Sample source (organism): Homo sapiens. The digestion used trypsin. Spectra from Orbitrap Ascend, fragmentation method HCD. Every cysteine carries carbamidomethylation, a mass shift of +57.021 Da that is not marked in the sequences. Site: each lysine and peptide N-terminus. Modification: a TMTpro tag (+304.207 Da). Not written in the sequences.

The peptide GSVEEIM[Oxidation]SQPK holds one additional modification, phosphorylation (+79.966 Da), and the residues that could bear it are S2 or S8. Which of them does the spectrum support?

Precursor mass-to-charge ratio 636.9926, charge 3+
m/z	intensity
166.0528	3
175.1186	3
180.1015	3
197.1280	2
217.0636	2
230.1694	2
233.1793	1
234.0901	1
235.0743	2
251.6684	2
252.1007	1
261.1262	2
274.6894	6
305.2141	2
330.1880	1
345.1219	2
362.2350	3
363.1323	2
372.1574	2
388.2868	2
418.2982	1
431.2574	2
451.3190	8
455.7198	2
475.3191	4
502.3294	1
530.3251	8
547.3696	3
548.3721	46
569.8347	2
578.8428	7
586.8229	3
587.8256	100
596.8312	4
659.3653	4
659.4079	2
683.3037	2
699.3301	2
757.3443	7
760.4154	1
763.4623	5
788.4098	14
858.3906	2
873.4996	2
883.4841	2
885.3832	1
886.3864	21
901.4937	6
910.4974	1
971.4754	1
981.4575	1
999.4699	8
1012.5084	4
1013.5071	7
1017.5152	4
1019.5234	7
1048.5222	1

Agreement with b4 at 757.3443, b5 at 886.3864 and b6 at 999.4699 is found for S2 but not for S8. The modification is assigned to S2: GS[Phospho]VEEIM[Oxidation]SQPK.

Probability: 0.99
Labelled peaks:
451.3190: y1
548.3721: y2
274.6894: y2++
763.4623: y4
910.4974: y5
362.2350: b1
757.3443: b4
886.3864: b5
999.4699: b6
659.4079: y3-NH3
431.2574: b2-H3PO4
530.3251: b3-H3PO4
659.3653: b4-H3PO4
788.4098: b5-H3PO4
901.4937: b6-H3PO4
981.4575: b6-H2O
1048.5222: b7-H3PO4
858.3906: a5
971.4754: a6
217.0636: int(M[Oxidation]S-H2O)
235.0743: int(M[Oxidation]S)
261.1262: int(IM[Oxidation])
345.1219: int(M[Oxidation]SQ-H2O)
363.1323: int(M[Oxidation]SQ)
305.2141: whole tag